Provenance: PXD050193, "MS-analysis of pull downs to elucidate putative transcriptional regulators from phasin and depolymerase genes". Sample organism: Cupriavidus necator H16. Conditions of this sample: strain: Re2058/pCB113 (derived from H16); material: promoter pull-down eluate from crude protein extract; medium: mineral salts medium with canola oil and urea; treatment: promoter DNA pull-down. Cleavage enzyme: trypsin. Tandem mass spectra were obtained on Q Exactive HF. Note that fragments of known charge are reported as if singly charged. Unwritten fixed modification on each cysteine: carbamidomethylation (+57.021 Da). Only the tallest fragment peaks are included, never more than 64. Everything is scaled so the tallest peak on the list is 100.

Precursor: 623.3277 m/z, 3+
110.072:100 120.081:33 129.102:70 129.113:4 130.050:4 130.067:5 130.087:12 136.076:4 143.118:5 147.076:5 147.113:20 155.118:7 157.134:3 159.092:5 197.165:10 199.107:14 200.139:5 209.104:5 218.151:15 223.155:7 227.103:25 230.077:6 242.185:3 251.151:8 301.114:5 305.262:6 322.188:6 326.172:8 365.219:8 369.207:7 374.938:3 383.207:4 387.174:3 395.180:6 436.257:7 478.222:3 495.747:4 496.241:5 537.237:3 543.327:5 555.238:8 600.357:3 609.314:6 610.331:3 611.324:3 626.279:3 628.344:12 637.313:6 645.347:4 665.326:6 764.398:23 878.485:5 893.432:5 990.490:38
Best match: KIEWAHLPEVNDAFAK (confidence 99%)
Calculated monoisotopic mass: 1866.9628 Da; Precursor error: -0.8 ppm; Matched intensity: 83%; Backbone bonds with an ion: 11 of 15; Source protein: Trigger factor (tig, Q0KBK5); Location: 251-266; Species: Cupriavidus necator; Residues the ladder does not order: K1-I2, E3-A5, N11-D12
Assignments: [(147.113, "y(1)+"), (218.151, "y(2)+"), (365.219, "y(3)+"), (436.257, "y(4)+"), (665.326, "y(6)+"), (764.398, "y(7)+"), (893.432, "y(8)+"), (990.490, "y(9)+"), (495.747, "y(9)++"), (242.185, "b(2)+"), (628.344, "b(5)+"), (383.207, "b(6)++"), (878.485, "b(7)+"), (129.102, "y(1)-H2O+"), (130.087, "y(1)-NH3+"), (200.139, "y(2)-H2O+"), (610.331, "b(5)-H2O+"), (611.324, "b(5)-NH3+"), (199.107, "internal PE-CO"), (209.104, "internal AH"), (223.155, "internal HL-CO"), (227.103, "internal PE"), (230.077, "internal ND"), (251.151, "internal HL"), (301.114, "internal NDA"), (322.188, "internal AHL"), (326.172, "internal PEV"), (395.180, "internal WAH"), (555.238, "internal PEVND"), (626.279, "internal PEVNDA"), (110.072, "imm. H"), (120.081, "imm. F"), (159.092, "imm. W")]